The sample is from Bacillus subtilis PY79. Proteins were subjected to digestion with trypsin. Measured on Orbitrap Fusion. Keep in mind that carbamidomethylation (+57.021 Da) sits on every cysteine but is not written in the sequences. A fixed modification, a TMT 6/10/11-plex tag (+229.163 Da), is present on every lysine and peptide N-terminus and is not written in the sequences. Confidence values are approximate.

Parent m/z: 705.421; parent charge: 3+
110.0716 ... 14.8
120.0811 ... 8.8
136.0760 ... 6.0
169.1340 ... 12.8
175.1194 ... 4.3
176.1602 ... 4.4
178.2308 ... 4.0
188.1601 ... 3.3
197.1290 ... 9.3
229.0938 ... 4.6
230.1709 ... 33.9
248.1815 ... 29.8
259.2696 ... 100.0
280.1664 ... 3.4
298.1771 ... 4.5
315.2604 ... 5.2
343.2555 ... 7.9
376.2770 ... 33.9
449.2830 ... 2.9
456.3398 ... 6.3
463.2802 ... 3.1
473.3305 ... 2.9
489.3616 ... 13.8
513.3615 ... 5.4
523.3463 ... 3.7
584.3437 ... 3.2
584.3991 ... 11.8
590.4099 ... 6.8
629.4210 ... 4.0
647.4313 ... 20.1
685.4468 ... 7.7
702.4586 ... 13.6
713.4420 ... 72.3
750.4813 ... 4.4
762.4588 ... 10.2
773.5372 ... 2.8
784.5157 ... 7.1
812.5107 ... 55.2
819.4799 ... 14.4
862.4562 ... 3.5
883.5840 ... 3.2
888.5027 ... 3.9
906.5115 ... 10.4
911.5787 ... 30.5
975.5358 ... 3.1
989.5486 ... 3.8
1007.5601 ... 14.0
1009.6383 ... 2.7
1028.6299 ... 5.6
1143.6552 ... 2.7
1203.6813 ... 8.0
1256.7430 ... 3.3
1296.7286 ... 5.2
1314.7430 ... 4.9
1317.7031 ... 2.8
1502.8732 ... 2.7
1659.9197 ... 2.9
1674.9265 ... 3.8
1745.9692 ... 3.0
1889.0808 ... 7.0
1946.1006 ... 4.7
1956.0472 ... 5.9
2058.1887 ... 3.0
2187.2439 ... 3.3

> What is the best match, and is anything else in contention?
LLGAEVVPVTSGN(+0.98)GTLK (high)

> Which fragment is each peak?
713.4420 b5; 812.5107 b6; 376.2770 y1; 230.1709 intact tag; 911.5787 b7; 647.4313 y4; 819.4799 y6; 1007.5601 y8; 489.3616 y2; 169.1340 internal VP-28; 584.3991 b4; 906.5115 y7; 762.4588 y5; 197.1290 internal VP; 1203.6813 y10; 343.2555 b1; 685.4468 a5; 784.5157 a6; 590.4099 y3; 456.3398 b2; 513.3615 b3; 315.2604 a1; 298.1771 internal PVT; 629.4210 y4-18; 888.5027 y7-18; 989.5486 y8-18; 280.1664 internal PVT-18; 883.5840 a7